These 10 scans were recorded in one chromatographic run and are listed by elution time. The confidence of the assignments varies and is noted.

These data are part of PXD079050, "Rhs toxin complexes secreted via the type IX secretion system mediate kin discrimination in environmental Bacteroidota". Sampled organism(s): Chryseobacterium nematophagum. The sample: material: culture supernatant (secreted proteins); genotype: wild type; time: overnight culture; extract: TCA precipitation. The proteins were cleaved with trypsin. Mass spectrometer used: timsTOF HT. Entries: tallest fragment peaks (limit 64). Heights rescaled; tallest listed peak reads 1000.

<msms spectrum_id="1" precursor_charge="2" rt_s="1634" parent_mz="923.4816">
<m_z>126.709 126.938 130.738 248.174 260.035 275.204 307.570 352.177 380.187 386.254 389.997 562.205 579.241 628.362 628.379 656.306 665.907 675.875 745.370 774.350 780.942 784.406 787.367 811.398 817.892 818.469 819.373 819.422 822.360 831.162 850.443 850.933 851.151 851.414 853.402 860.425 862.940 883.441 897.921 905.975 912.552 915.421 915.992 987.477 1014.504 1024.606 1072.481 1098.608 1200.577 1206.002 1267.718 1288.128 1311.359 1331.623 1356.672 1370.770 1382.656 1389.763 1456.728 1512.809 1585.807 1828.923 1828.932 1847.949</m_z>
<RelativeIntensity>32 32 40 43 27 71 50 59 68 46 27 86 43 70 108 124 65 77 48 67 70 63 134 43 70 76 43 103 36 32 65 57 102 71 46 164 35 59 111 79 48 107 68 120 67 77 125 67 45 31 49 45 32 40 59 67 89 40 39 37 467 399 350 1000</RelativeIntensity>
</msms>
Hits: {"FIC[Carbamidomethyl]GTQDIHKELEKK": "98%"}
Monoisotopic mass: 1844.9455 Da
Backbone bonds with an ion: 7 of 14
Species: Chryseobacterium nematophagum
Fragment matches:
y2: 275.204
y8: 1024.606
y10: 1267.718
y13: 1585.807
b7: 822.360
b9: 1072.481
b10: 1200.577
b14^2+: 850.443
y5-H2O: 628.362
y11-H2O^2+: 675.875
y13-H2O^2+: 784.406
b11-H2O^2+: 656.306

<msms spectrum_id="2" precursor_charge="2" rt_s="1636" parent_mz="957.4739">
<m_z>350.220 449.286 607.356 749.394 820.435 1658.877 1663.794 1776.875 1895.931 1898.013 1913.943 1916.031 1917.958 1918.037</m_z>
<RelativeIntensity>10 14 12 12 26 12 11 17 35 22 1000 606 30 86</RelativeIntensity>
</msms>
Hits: {"HLVVNADESEPGTFKDR": "90%"}
Monoisotopic mass: 1912.9279 Da
Backbone bonds with an ion: 6 of 16
Species: Chryseobacterium nematophagum
Fragment matches:
y7: 820.435
y15: 1663.794
y16: 1776.875
b3: 350.220
b4: 449.286
b7: 749.394
precursor: 1913.943

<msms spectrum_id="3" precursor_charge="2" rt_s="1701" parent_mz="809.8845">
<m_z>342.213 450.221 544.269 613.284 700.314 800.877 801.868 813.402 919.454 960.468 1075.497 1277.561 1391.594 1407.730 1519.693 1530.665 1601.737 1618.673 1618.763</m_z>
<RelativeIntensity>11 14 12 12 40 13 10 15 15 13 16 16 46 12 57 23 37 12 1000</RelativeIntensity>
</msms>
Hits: {"VKNSDDFISYSESK": "99%"}
Monoisotopic mass: 1617.7522 Da
Backbone bonds with an ion: 9 of 13
Species: Chryseobacterium nematophagum
Fragment matches:
y4: 450.221
y5: 613.284
y6: 700.314
y7: 813.402
y8: 960.468
y9: 1075.497
y11: 1277.561
y12: 1391.594
y13: 1519.693
b3: 342.213
b5: 544.269
b8: 919.454
precursor-H2O^2+: 800.877
precursor: 1618.763

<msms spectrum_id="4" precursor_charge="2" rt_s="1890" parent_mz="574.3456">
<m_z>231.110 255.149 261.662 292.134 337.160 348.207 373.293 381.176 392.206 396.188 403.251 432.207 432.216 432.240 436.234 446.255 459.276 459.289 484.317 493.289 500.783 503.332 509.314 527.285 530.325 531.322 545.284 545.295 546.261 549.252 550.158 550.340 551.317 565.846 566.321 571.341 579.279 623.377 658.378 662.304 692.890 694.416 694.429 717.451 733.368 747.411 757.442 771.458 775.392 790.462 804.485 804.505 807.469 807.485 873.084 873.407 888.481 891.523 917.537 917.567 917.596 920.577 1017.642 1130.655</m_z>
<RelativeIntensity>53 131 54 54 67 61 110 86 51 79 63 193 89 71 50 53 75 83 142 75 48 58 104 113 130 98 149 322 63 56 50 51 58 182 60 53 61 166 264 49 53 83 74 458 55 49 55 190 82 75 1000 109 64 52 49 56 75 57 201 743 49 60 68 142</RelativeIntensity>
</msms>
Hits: {"MVISSKEILK": "99%"}
Monoisotopic mass: 1146.6682 Da
Backbone bonds with an ion: 5 of 9
Fragment matches:
y6: 717.451
y7: 804.485
y8: 917.567
y8^2+: 459.289
b7: 775.392
b8: 888.481
y4-H2O: 484.317
b8-NH3^2+: 436.234
a7: 747.411
internal SSKE: 432.207

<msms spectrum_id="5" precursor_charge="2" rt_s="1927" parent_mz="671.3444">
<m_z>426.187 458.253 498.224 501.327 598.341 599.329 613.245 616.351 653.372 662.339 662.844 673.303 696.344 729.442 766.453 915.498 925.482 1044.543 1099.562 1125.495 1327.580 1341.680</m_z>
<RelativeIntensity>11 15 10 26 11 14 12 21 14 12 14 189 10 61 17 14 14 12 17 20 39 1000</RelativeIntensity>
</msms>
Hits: {"IESSTAISTFSAK": "60%", "something else": "40%"}
Fragment matches:
y9: 925.482
y11: 1099.562
precursor-H2O^2+: 662.339
precursor-NH3^2+: 662.844

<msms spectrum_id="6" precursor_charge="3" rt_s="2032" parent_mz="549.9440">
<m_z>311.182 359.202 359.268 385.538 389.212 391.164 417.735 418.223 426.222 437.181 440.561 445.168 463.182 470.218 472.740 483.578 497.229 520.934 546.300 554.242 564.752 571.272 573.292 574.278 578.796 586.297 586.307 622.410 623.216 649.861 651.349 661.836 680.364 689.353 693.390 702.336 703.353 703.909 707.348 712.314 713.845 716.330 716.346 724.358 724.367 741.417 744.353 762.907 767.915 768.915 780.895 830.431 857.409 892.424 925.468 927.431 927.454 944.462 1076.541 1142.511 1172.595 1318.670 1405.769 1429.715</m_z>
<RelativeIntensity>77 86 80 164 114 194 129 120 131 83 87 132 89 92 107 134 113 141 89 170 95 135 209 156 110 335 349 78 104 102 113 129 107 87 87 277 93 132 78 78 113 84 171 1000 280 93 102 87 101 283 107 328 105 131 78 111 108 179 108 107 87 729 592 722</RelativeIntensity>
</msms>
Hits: {"SLEFNINKEFHNR": "99%"}
Monoisotopic mass: 1646.8165 Da
Backbone bonds with an ion: 9 of 12
Species: Chryseobacterium nematophagum
Fragment matches:
y3: 426.222
y4: 573.292
y5: 702.336
y6: 830.431
y7: 944.462
y7^2+: 472.740
y9^2+: 586.297
y10: 1318.670
y11^2+: 724.358
y12^2+: 780.895
y12^3+: 520.934
y7-NH3: 927.454
y11-H2O: 1429.715
internal EFN: 391.164

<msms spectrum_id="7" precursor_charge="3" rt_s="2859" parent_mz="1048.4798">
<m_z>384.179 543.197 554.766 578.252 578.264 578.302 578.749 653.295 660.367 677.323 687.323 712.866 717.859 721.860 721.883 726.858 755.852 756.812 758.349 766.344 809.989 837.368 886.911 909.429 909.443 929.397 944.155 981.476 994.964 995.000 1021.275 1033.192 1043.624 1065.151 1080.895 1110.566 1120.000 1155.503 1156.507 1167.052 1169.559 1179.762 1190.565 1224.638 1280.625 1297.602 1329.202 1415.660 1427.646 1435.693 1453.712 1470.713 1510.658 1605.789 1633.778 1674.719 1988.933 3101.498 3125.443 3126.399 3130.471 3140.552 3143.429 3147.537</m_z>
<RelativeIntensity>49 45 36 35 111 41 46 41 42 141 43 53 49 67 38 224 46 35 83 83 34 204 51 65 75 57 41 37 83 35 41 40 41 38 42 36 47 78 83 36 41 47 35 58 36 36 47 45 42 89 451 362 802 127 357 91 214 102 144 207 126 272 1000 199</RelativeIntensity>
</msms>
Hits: {"EFLKFDEPTYTVYPSGNPEYNTDNFR": "90%"}
Monoisotopic mass: 3142.4196 Da
Backbone bonds with an ion: 7 of 25
Fragment matches:
y6: 766.344
y7: 929.397
y9: 1155.503
y9^2+: 578.252
y13: 1510.658
y14^2+: 837.368
y15^2+: 886.911
b7: 909.429
b12: 1470.713
b13: 1633.778
b17: 1988.933
b17^2+: 994.964
b11-H2O^2+: 677.323
b12-NH3: 1453.712
b12-H2O^2+: 726.858
a13: 1605.789
precursor: 3143.429
y9^2+ isotope: 578.749
y9 isotope: 1156.507

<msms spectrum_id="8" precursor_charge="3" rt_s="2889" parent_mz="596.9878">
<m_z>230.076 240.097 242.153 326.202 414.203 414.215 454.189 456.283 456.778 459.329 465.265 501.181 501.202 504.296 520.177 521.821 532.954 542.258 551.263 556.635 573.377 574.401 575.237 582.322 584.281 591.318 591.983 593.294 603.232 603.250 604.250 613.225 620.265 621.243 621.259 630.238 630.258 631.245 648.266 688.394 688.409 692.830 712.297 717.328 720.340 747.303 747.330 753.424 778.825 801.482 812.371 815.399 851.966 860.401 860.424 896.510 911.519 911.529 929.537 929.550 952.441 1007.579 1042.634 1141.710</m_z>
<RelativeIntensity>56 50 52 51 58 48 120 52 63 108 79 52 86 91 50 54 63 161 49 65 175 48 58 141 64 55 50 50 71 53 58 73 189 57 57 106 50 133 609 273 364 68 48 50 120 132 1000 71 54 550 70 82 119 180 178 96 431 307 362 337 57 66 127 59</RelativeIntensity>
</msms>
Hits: {"GNSIIDM[Oxidation]LKIRGGWGR": "60%", "something else": "40%"}
Fragment matches:
y8: 929.550
y9: 1042.634
y9^2+: 521.821
b8: 860.424
precursor-NH3^3+: 591.318

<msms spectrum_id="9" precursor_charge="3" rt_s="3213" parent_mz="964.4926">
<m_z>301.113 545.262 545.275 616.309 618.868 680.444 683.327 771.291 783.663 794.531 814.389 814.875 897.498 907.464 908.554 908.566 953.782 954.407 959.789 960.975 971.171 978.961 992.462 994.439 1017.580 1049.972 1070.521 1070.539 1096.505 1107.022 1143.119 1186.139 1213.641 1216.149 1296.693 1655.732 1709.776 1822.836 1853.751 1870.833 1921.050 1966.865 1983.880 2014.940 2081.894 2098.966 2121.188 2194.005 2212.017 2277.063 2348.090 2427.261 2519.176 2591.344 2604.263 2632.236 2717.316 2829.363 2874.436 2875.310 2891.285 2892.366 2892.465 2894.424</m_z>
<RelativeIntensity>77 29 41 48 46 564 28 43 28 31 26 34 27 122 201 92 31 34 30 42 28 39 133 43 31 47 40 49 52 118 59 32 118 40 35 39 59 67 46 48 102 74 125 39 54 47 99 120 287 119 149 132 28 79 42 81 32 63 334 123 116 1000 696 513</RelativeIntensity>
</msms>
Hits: {"GNEYGSYSISHPSLYTNIDLPPVVIR": "90%"}
Monoisotopic mass: 2890.4501 Da
Backbone bonds with an ion: 12 of 25
Species: Chryseobacterium nematophagum
Fragment matches:
y6: 680.444
y8: 908.554
y11^2+: 618.868
y17: 1921.050
y18^2+: 1017.580
y19: 2121.188
y21^2+: 1186.139
y23: 2591.344
b3: 301.113
b7: 771.291
b15: 1655.732
b17: 1870.833
b18: 1983.880
b18^2+: 992.462
b19: 2098.966
b19^2+: 1049.972
b20: 2212.017
b24: 2604.263
b25: 2717.316
b18-NH3: 1966.865
b19-NH3: 2081.894
b20-H2O: 2194.005
Probably mixed in: M[Oxidation]LNGLAYVSYHTNDNLYGSSPYGALR [z=3] - b5 545.275, b6 616.309, y9 907.464, y10 1070.521, b16 1822.836, y20 2277.063, y21 2348.090, y24 2632.236

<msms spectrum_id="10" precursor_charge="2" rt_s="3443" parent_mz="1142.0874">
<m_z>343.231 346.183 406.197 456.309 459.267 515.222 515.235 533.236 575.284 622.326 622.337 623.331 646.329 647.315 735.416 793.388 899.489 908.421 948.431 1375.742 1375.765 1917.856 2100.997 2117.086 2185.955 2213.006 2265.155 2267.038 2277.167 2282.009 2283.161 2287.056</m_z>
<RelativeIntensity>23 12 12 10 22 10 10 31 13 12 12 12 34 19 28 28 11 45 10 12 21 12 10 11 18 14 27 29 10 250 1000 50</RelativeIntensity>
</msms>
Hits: {"APNSYIFDPSLSSDGLYIPVK": "90%"}
Monoisotopic mass: 2282.1471 Da
Backbone bonds with an ion: 6 of 20
Fragment matches:
y3: 343.231
y4: 456.309
y13: 1375.742
b5: 533.236
b6: 646.329
b7: 793.388
b8: 908.421
b5-H2O: 515.222
precursor: 2283.161